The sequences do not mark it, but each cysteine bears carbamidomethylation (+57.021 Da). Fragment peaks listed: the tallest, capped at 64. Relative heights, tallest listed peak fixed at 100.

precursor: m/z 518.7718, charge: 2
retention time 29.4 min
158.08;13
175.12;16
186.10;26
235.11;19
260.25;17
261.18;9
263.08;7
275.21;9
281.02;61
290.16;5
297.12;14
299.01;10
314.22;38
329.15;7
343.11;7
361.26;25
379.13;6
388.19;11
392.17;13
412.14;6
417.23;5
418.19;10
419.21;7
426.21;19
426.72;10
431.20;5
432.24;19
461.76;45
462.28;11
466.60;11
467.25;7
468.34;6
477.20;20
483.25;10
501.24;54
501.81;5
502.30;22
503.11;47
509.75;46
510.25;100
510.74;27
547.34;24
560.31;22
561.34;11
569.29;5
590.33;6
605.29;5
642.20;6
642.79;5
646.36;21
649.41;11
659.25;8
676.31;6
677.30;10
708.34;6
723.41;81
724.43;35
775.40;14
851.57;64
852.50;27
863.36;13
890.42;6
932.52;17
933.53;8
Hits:
* NAQYQATLK: confident, 99%
Theoretical neutral mass: 1035.5349 Da | Precursor mass error: -5.6 ppm | Explained intensity: 55% | Bond coverage: 8 of 8 | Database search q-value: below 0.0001 | Protein match: PCI domain-containing protein (AB1Y20_000231, A0AB34K7W8) | Protein's organism: Prymnesium parvum | Stretches of unproven order: none
Identified fragments: [(158.08, "a2"), (186.10, "b2"), (260.25, "y2"), (281.02, "y5^2"), (297.12, "b3-NH3"), (314.22, "b3"), (361.26, "y3"), (417.23, "y7-H2O^2"), (426.21, "y7^2"), (432.24, "y4"), (461.76, "y8^2"), (477.20, "b4"), (510.25, "precursor-H2O^2"), (560.31, "y5"), (561.34, "y5+i"), (605.29, "b5"), (659.25, "b6-NH3"), (676.31, "b6"), (723.41, "y6"), (724.43, "y6+i"), (851.57, "y7"), (852.50, "y7+i"), (890.42, "b8")]

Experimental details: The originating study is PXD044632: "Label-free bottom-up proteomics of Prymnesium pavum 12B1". Taxonomy: Prymnesium parvum. Sample details: strain: 12B1; material: lyophilized cell pellet; extract: tryptic peptides (urea/SDS lysate). Enzyme: trypsin. Instrument = Orbitrap Fusion; fragmentation = CID. The fragment scans are low resolution (about ±0.5 m/z).